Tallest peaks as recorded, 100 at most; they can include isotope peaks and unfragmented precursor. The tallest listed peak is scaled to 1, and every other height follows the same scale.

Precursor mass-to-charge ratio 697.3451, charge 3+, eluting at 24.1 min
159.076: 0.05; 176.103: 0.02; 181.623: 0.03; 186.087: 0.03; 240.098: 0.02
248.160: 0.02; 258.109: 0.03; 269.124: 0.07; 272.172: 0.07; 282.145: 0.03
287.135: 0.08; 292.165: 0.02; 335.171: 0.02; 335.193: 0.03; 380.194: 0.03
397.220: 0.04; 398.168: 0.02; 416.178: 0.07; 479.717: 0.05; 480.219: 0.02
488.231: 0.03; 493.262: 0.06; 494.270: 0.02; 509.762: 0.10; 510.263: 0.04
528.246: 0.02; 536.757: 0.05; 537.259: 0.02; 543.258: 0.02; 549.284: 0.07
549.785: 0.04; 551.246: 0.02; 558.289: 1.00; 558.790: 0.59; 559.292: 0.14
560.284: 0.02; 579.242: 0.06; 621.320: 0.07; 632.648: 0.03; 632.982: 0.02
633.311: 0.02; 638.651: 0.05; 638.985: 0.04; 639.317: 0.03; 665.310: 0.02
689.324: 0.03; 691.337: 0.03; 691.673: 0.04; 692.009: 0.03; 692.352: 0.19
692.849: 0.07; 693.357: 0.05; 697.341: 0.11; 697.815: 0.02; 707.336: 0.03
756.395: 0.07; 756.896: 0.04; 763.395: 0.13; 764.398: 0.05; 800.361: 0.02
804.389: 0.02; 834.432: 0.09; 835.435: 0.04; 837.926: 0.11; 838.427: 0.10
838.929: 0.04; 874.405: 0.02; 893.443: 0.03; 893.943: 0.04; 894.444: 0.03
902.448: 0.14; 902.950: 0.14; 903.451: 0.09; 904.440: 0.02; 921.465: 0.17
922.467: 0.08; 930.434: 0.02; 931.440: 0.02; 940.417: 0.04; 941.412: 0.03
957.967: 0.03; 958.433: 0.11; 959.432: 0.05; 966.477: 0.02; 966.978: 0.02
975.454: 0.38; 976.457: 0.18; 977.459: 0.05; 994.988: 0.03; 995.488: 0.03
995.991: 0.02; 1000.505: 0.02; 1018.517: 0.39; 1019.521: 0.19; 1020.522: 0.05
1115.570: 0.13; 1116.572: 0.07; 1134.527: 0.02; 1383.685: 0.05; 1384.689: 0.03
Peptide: TGQEYKPGNPPSAAAQSASTK, probability 0.99
Calculated mass: 2089.0076 Da; Share of listed intensity explained: 91%; Residues whose order the peaks leave open: G8-N9, S17-A18, T20-K21
Ions assigned:
* 159.08 = b2
* 186.09 = internal GQ
* 240.10 = internal QE-H2O
* 248.16 = y2
* 258.11 = internal QE
* 269.12 = b3-H2O
* 282.15 = internal PPS
* 287.14 = b3
* 292.17 = internal YK
* 335.19 = y3
* 397.22 = internal KPGN
* 398.17 = b4-H2O
* 416.18 = b4
* 479.72 = b9-NH3²⁺
* 480.22 = b9-NH3²⁺ iso1
* 488.23 = b9²⁺
* 493.26 = y5
* 494.27 = y5 iso1
* 509.76 = y11²⁺
* 510.26 = y11²⁺ iso1
* 528.25 = b10-NH3²⁺
* 536.76 = b10²⁺
* 537.26 = b10²⁺ iso1
* 549.28 = y12-H2O²⁺
* 549.79 = y12-H2O²⁺ iso1
* 551.25 = a5
* 558.29 = y12²⁺
* 558.79 = y12²⁺ iso1
* 559.29 = y12²⁺ iso2
* 579.24 = b5
* 621.32 = y6
* 689.32 = b6-H2O
* 691.34 = parent-H2O³⁺
* 691.67 = parent-NH3³⁺
* 692.01 = parent-NH3³⁺ iso1
* 692.35 = y7
* 693.36 = y7 iso1
* 697.34 = parent³⁺
* 707.34 = b6
* 756.40 = y16²⁺
* 756.90 = y16²⁺ iso1
* 763.40 = y8
* 764.40 = y8 iso1
* 804.39 = b7
* 834.43 = y9
* 835.44 = y9 iso1
* 837.93 = y17²⁺
* 838.43 = y17²⁺ iso1
* 838.93 = y17²⁺ iso2
* 893.44 = y18-H2O²⁺
* 893.94 = y18-H2O²⁺ iso1
* 894.44 = y18-H2O²⁺ iso2
* 902.45 = y18²⁺
* 902.95 = y18²⁺ iso1
* 903.45 = y18²⁺ iso2
* 904.44 = y10-NH3
* 921.47 = y10
* 922.47 = y10 iso1
* 957.97 = y19-NH3²⁺
* 958.43 = b9-NH3
* 959.43 = b9-NH3 iso1
* 966.48 = y19²⁺
* 966.98 = y19²⁺ iso1
* 975.45 = b9
* 976.46 = b9 iso1
* 977.46 = b9 iso2
* 994.99 = y20²⁺
* 995.49 = y20²⁺ iso1
* 995.99 = y20²⁺ iso2
* 1000.51 = y11-H2O
* 1018.52 = y11
* 1019.52 = y11 iso1
* 1020.52 = y11 iso2
* 1115.57 = y12
* 1116.57 = y12 iso1
* 1383.69 = y15
* 1384.69 = y15 iso1

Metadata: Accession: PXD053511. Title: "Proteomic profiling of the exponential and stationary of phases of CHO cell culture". The sample comes from Cricetulus griseus. Experimental condition: strain: CHO-K1GS (non-antibody producing); material: cell pellet; medium: CD FortiCHO with 4 mM L-glutamine; treatment: cycloheximide before harvest; dose: 100 µg/ml for 5 min; time: 96 h (exponential phase). The proteins had been digested by trypsin. These are HCD spectra acquired on Orbitrap Eclipse.